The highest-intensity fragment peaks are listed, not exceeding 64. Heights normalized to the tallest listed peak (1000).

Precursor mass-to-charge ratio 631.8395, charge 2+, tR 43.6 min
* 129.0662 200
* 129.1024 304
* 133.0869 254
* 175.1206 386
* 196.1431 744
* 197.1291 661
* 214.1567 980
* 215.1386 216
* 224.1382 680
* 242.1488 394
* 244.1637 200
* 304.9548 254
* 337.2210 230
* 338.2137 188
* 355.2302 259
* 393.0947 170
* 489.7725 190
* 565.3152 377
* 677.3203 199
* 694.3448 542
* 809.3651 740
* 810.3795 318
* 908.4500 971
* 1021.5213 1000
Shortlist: {"QLIVDENLYR": 0.99}
Calculated mass: 1261.6667 Da
Intensity explained: 66%
Backbone bonds with an ion: 6 of 9
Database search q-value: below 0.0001
Source protein: DNA-directed RNA polymerase subunit beta' (rpoC, P9WGY7)
Protein positions: 233-242
Species: Mycobacterium tuberculosis
Fragment ions:
- y1, 175.1206
- a2, 214.1567
- b2-H2O, 224.1382
- b2, 242.1488
- b3-H2O, 337.2210
- b3-NH3, 338.2137
- b3, 355.2302
- y4, 565.3152
- y5-NH3, 677.3203
- y5, 694.3448
- y6, 809.3651
- y7, 908.4500
- y8, 1021.5213

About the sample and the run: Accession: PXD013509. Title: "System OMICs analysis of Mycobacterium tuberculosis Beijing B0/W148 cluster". In terms of species, the sample is from Mycobacterium tuberculosis. Conditions of this sample: material: cells; medium: Middlebrook 7H9 with OADC; extract: whole-cell lysate, in-gel trypsin digest. The enzyme used for digestion was trypsin. Instrument | Q Exactive.